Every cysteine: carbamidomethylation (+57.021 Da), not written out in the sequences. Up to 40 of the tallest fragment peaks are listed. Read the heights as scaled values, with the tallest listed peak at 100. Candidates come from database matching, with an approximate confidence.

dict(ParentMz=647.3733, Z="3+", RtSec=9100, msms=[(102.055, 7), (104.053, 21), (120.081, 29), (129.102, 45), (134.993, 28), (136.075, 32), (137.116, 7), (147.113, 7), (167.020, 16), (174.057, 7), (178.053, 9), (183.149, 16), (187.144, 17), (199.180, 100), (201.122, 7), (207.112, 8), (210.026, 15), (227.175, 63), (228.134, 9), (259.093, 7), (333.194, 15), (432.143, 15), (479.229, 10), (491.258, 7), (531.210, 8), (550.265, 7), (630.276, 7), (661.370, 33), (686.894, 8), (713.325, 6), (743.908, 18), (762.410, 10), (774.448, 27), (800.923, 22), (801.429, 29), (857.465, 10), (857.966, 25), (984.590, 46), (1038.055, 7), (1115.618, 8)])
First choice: LLLNN(deam)GAKMPILGLGTWK (98%)
Modifications: deamidation on N5 | Chemical formula: C90H150N22O23S | Mass error: +0.8 ppm | Bond coverage: 10 of 17 | Protein match: Aldo-keto reductase family 1 member B1 (AKR1B1, P15121)
Identified fragments:
mz,ion
104.053,M immonium
129.102,y1-18
147.113,y1
199.180,a2
227.175,b2
228.134,int LN
333.194,y2
491.258,y4
661.370,y6
743.908,y14^2
774.448,y7
800.923,y15^2
801.429,y15^2 isotope
857.465,y16^2
984.590,y9
1115.618,y10

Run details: The sample material stems from Homo sapiens. Recorded for this sample: material: UPS1 protein standard spike-in; dose: 100 fmol UPS1; method: Q Exactive shotgun LC-MS/MS. For digestion, trypsin was used. The experiment used HCD for fragmentation.